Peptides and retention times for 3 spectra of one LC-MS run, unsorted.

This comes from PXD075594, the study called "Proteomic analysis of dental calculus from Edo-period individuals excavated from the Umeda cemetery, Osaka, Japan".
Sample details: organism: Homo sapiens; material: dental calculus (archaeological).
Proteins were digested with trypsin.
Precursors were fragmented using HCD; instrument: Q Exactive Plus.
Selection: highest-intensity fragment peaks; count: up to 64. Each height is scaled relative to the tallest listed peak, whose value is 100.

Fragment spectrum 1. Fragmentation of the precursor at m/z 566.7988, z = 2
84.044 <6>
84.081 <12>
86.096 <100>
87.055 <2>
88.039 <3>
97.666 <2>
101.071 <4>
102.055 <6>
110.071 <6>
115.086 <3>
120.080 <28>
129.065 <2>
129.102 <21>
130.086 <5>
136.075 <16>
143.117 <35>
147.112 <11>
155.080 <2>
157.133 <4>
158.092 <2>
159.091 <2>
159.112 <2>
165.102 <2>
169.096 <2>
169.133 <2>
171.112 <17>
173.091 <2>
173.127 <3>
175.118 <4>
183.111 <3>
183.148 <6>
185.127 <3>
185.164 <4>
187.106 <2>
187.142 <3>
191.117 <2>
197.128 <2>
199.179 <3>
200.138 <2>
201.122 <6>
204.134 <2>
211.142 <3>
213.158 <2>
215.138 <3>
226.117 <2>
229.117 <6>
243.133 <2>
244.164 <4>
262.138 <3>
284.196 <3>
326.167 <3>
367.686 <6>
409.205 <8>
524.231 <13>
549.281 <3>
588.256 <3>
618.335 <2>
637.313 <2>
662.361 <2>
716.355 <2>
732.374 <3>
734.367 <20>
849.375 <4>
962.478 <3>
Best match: GILDPIN(+0.98)FDK, almost certain
Peak identities:
* 86.096 = imm L/I
* 143.117 = a2
* 120.080 = imm F
* 129.102 = y1-18
* 734.367 = y6
* 171.112 = b2
* 524.231 = y4
* 84.081 = imm K-17
* 147.112 = y1
* 409.205 = y3
* 201.122 = internal LD-28
* 183.148 = internal PI-28
* 229.117 = internal LD
* 367.686 = y6^2
* 130.086 = y1-17
* 262.138 = y2
* 211.142 = internal PI
* 962.478 = y8
* 88.039 = imm D
* 326.167 = internal LDP
* 284.196 = b3
* 637.313 = y5
* 716.355 = y6-18
tR = 101.4 min

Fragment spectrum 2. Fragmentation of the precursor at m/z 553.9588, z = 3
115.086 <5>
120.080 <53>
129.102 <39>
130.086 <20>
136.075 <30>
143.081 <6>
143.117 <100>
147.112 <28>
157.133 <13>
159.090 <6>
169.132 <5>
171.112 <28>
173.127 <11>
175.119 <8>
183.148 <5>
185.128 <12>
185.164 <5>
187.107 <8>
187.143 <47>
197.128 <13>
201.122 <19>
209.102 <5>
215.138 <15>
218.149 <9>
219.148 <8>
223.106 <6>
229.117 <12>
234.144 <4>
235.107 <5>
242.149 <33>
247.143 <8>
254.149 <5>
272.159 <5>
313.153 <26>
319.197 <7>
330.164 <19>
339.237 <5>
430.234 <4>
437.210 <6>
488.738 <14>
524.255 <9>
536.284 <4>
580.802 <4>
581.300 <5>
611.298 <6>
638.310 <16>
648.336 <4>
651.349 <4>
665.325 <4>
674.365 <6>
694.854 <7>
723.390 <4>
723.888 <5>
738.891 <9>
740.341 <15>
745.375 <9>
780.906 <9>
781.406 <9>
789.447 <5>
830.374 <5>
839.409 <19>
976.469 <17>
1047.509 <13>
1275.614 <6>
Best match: GITIN(+0.98)IAHVEYETAK, almost certain
Peak identities:
* 143.117 = a2
* 187.143 = internal IT-28
* 129.102 = y1-18
* 136.075 = imm Y
* 147.112 = y1
* 171.112 = b2
* 130.086 = y1-17
* 201.122 = y2-17
* 839.409 = y7
* 330.164 = internal TIN(+0.98)
* 976.469 = y8
* 638.310 = y11^2
* 215.138 = internal IT
* 740.341 = y6
* 488.738 = y8^2
* 197.128 = internal IT-18
* 1047.509 = y9
* 157.133 = internal IA-28
* 229.117 = internal IN(+0.98)
* 185.128 = internal IA
* 745.375 = y13^2
* 218.149 = y2
* 524.255 = y9^2
* 319.197 = y3
* 694.854 = y12^2
* 1275.614 = y11
* 611.298 = y5
* 437.210 = internal N(+0.98)IAH
* 272.159 = b3
* 581.300 = y10^2 M+1
* 209.102 = internal AH
* 254.149 = b3-18
* 580.802 = y10^2
tR = 91.9 min

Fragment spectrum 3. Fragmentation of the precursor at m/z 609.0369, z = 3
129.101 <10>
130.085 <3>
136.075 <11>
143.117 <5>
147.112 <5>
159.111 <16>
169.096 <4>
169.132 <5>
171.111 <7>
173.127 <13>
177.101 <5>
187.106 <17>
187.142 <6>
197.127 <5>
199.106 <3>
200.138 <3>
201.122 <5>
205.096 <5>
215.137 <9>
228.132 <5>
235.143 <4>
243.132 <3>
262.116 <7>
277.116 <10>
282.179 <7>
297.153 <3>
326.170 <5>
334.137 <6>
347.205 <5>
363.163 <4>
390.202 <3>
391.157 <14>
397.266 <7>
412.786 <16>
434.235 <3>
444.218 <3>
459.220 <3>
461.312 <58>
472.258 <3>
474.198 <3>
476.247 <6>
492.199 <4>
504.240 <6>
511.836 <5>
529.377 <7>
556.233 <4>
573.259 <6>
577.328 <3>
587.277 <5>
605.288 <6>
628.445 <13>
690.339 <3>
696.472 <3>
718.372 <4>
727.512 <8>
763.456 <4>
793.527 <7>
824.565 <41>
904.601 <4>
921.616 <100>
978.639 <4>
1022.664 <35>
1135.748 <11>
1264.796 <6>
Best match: VSLGGFEITPPVVLRLK, almost certain
Peak identities:
* 921.616 = y8
* 461.312 = y8^2
* 824.565 = y7
* 1022.664 = y9
* 187.106 = b2
* 159.111 = a2
* 412.786 = y7^2
* 391.157 = internal GGFE
* 628.445 = y5
* 173.127 = internal SL-28
* 1135.748 = y10
* 277.116 = internal FE
* 129.101 = y1-18
* 215.137 = internal IT
* 727.512 = y6
* 262.116 = internal GGF
* 282.179 = b3-18
* 171.111 = internal LG
* 529.377 = y4
* 334.137 = internal GFE
* 1264.796 = y11
* 187.142 = internal IT-28
* 201.122 = internal SL
* 511.836 = y9^2
* 197.127 = internal PV
* 205.096 = internal GF
* 169.132 = internal PV-28
* 147.112 = y1
* 143.117 = internal LG-28
* 177.101 = internal GF-28
* 228.132 = internal LGG
* 763.456 = y14^2
* 169.096 = b2-18
* 130.085 = y1-17
* 690.339 = b7
* 243.132 = internal EI
* 390.202 = internal FEI
* 200.138 = y3-17^2
* 199.106 = internal TP
tR = 119.1 min